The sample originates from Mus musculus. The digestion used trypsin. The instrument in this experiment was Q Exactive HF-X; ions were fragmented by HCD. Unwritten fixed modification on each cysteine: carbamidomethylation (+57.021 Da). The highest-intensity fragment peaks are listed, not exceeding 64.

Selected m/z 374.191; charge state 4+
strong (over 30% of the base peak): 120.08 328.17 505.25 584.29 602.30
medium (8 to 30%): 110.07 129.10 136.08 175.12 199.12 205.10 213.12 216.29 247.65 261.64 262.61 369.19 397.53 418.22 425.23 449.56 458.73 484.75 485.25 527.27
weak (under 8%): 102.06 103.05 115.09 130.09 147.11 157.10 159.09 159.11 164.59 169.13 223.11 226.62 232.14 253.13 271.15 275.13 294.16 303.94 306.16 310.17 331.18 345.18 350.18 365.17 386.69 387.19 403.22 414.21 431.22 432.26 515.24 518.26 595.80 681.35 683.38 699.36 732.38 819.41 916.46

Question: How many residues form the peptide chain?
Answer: 12 residues.

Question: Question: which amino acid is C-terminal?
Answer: Lysine (K).

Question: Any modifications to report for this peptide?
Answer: No modification to report.

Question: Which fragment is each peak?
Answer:
110.07	imm H
120.08	imm F
129.10	y1-H2O
130.09	y1-NH3
147.11	y1
159.09	imm W
205.10	b2
294.16	internal-GVH
306.16	y7³⁺
397.53	y9³⁺
431.22	internal-GVHH
449.56	y11³⁺
458.73	y7²⁺
518.26	y8-H2O²⁺
527.27	y8²⁺
595.80	y9²⁺
732.38	y5
819.41	y6
916.46	y7

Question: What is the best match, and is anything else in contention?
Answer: FGVHHPSQDRWK
Confidence: confident
Next best: -

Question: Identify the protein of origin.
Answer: Epidermal growth factor receptor kinase substrate 8-like protein 3 (Eps8l3, Q91WL0), residues 157 to 168.

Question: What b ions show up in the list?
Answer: b2.